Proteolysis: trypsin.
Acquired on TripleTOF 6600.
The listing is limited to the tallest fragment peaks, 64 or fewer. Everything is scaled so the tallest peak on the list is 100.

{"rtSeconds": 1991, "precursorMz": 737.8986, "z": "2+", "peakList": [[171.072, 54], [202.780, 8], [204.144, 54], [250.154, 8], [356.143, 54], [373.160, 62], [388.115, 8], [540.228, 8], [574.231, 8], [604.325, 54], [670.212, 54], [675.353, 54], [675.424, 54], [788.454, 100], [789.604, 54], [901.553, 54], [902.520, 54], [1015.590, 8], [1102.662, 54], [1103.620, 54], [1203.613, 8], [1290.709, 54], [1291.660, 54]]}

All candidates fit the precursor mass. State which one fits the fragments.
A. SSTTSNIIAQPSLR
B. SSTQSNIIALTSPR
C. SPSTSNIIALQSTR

Result: C, SPSTSNIIALQSTR. Matching b and y ions: 0 for A, 1 for B and 9 for C.

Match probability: 99%
Annotated peaks: 604.325 -> y5 | 675.353 -> y6 | 788.454 -> y7 | 901.553 -> y8 | 1015.590 -> y9 | 1102.662 -> y10 | 1203.613 -> y11 | 1290.709 -> y12 | 373.160 -> b4 | 574.231 -> b6